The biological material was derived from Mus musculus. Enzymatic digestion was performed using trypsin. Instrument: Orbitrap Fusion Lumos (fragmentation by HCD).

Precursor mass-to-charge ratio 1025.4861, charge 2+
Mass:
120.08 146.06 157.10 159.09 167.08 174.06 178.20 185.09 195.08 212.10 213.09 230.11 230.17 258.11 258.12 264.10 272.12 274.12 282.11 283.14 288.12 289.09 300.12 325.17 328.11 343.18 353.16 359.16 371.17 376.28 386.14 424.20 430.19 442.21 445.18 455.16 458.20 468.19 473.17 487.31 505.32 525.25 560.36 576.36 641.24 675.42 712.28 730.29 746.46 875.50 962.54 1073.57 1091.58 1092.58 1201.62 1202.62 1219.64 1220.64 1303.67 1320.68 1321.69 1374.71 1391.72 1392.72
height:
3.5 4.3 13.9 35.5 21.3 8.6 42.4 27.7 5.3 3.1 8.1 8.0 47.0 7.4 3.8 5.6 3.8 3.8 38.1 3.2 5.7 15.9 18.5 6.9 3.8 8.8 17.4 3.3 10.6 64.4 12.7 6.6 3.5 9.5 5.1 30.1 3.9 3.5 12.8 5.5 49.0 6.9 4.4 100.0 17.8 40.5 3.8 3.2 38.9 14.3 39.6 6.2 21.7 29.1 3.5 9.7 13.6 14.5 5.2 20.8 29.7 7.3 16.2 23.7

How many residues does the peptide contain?
A total of 16 residues.

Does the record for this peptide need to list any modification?
Yes. On the peptide: acetylation on the N-terminus and a TMT 6/10/11-plex tag on K16.

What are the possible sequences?
[+42.0106]-MDPSWATQESEAVAEK[+229.1629]
Conf.: confident, 99%

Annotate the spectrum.
576.36 y3
376.28 y1
505.32 y2
230.17 cleaved tag
675.42 y4
962.54 y7
746.46 y5
282.11 internal DPS-H2O
159.09 Imm-W
455.16 b4-H2O
1321.69 y10 iso1
1092.58 y8 iso1
185.09 internal PS
1392.72 y11 iso1
1091.58 y8
167.08 internal PS-H2O
1320.68 y10
300.12 internal DPS
641.24 b5-H2O
353.16 internal PSW-H2O
1391.72 y11
289.09 b2
1220.64 y9 iso1
875.50 y6
157.10 internal PS-CO
1219.64 y9
473.17 b4
386.14 b3
371.17 internal PSW
1202.62 y9-NH3
442.21 internal PSWA
174.06 b1
213.09 internal DP
230.11 internal TQ
258.11 internal QE
1073.57 y8-H2O
288.12 internal SEA
487.31 y2-H2O
445.18 a4
146.06 a1
274.12 internal SW
258.12 internal WA
712.28 b6-H2O
430.19 internal ATQE
1201.62 y9-H2O
359.16 internal TQE
730.29 b6
212.10 internal TQ-H2O